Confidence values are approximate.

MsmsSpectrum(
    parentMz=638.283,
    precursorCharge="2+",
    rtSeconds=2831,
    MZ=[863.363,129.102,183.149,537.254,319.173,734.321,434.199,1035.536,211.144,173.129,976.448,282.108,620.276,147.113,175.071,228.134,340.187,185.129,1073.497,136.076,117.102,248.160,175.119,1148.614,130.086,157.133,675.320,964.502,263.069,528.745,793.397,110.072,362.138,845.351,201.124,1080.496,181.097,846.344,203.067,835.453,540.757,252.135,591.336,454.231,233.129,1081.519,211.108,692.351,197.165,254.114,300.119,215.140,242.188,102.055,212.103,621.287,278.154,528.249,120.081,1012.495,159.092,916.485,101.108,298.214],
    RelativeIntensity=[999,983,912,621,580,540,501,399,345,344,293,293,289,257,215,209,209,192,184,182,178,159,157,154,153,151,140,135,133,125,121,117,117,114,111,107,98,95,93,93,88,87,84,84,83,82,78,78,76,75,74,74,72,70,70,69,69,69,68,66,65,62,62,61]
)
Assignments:
y(1)	175.119
y(3)	319.173
y(4)	434.199
y(5)	620.276
y(6)	734.321
y(7)	863.363
y(8)	976.448
y(9)	1073.497
y(9) 2+	537.254
b(2)	203.067
b(3)	300.119
y(7)-H2O	845.351
y(7)-NH3	846.344
y(9)-H2O 2+	528.249
y(9)-NH3 2+	528.745
b(3)-H2O	282.108
a(2)	175.071
internal-PI-CO	183.149
internal-PI	211.144
internal-PIE	340.187
internal-PIEN	454.231
imm. E	102.055
imm. W	159.092
Peptide call: DSPIENWN(+0.98)GSR - 0.99
Calculated monoisotopic mass: 1274.5527 Da
Bond coverage: 8 of 10
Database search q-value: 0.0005
Order taken from the database: D1-S2, G9-S10

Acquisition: Sample organism: Maribacter sp. MAR_2009_72. Sample conditions: strain: MAR_2009_72 (DSM 29384); material: cells; medium: HaHa_100V with 0.3 g/L casamino acids; treatment: galactose; dose: 2 g/L; time: harvest at OD600 0.25. The peptides come from proteins digested with trypsin. The spectra come from Q Exactive HF, and fragmentation was by HCD.